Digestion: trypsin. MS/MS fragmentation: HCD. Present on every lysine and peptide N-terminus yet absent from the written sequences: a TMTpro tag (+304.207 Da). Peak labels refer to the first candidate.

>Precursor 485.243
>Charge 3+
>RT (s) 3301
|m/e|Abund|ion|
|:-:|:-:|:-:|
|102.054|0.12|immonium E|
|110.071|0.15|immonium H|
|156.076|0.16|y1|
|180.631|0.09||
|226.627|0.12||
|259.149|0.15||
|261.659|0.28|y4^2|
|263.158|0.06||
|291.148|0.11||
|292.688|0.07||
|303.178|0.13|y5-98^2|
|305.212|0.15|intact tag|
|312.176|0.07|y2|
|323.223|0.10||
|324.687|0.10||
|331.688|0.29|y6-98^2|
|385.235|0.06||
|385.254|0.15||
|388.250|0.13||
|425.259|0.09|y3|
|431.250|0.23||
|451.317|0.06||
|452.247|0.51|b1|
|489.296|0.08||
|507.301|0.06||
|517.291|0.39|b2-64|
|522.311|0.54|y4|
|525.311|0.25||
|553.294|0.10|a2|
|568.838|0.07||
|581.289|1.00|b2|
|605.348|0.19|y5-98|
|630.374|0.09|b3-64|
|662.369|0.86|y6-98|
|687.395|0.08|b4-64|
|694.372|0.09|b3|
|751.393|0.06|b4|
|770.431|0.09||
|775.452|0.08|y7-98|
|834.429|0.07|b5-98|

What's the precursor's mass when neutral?
The m/z less the proton mass (1.00728), all multiplied by 3, is 1452.707 Da.

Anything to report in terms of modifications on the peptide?
Affirmative: oxidation on M1 and phosphorylation on T5.

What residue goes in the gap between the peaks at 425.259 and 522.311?
The interval measures 97.052 and matches proline (P), residue mass 97.053.

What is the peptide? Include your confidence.
M[+15.9949]ELGT[+79.9663]PLRH - very high

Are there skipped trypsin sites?
1 missed, following R8.

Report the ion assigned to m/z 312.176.
That peak, m/z 312.176, is y2: the last 2 residues (RH), charge 1+.